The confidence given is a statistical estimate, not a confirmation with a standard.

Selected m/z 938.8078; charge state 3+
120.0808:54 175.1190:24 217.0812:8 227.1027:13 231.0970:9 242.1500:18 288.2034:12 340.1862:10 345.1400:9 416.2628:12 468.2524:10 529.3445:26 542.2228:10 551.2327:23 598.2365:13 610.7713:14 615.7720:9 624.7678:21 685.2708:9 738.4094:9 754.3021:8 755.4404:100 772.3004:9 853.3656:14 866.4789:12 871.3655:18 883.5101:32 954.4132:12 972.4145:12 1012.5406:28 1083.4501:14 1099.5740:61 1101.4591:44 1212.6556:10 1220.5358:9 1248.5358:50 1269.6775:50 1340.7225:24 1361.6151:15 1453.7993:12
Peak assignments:
120.0808 F immonium
175.1190 y1
217.0812 internal-SE
227.1027 internal-PE
231.0970 internal-TE
242.1500 internal-LQ
288.2034 y2
340.1862 internal-PEL
345.1400 internal-SEQ
416.2628 y3
529.3445 y4
542.2228 b11-H2O 2+
551.2327 b11 2+
598.2365 b6
624.7678 b12 2+
685.2708 b7
738.4094 y6-NH3
755.4404 y6
772.3004 b8
853.3656 b9-H2O
866.4789 y7-NH3
871.3655 b9
954.4132 b10-H2O
972.4145 b10
1012.5406 y8
1083.4501 b11-H2O
1099.5740 y9
1101.4591 b11
1212.6556 y10
1220.5358 a12
1248.5358 b12
1269.6775 y11
1340.7225 y12
1361.6151 b13
1453.7993 y13
Likeliest peptide: MSAGNHSSVTEFILAGLSEQPELQLR
Match probability: 99%
Could also be: -
Modifications: none | Backbone bonds with an ion: 18 of 25 | Measured neutral mass: 2813.402 Da | Order not shown by the fragments: M1-H6, E19-Q20, P21-E22

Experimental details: Fragment ions were generated by HCD. Origin: chemical peptide synthesis.